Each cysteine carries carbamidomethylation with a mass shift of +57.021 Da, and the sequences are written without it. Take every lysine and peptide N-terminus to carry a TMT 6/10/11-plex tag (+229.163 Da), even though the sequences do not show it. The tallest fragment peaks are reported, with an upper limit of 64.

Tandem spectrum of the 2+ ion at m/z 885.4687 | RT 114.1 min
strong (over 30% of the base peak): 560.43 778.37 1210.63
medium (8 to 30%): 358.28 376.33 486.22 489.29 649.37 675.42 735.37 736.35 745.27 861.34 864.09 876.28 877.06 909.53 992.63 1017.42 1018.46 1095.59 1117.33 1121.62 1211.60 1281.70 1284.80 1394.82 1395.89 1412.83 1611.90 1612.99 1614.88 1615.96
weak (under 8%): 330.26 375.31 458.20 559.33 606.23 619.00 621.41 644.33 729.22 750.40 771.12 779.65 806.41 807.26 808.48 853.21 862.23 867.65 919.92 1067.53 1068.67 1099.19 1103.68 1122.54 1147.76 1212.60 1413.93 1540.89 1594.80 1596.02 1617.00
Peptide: QQYEMWDALK [99%]
Mods: only the fixed ones | Mass error: +0.3 ppm | Share of listed intensity explained: 62% | Taxon: Paratrimastix pyriformis | Neutral mass: 1768.923 Da
Fragment annotation:
376.33 → y1 +K
489.29 → y2 +L
560.43 → y3 +A
675.42 → y4 +D
992.63 → y6 +MW
1121.62 → y7 +E
1284.80 → y8 +Y
1412.83 → y9 +Q
358.28 → b1 +Q
486.22 → b2 +Q
649.37 → b3 +Y
778.37 → b4 +E
909.53 → b5 +M
1095.59 → b6 +W
1210.63 → b7 +D
1281.70 → b8 +A
1394.82 → b9 +L
1103.68 → y7-H2O
330.26 → a1
621.41 → a3
750.40 → a4
1067.53 → a6
876.28 → precursor-H2O 2+
1122.54 → y7 isotope
1211.60 → b7 isotope
1395.89 → b9 isotope
1413.93 → y9 isotope

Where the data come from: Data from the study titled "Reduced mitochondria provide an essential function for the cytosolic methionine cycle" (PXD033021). This sample is of Paratrimastix pyriformis origin. Sample conditions: material: cells; tmt channels: differential centrifugation subcellular fractions (LOPIT). Proteins were proteolysed with trypsin. The fragmentation method was CID, and the measurements were made on Orbitrap Fusion. The fragment scans are low resolution (about ±0.5 m/z).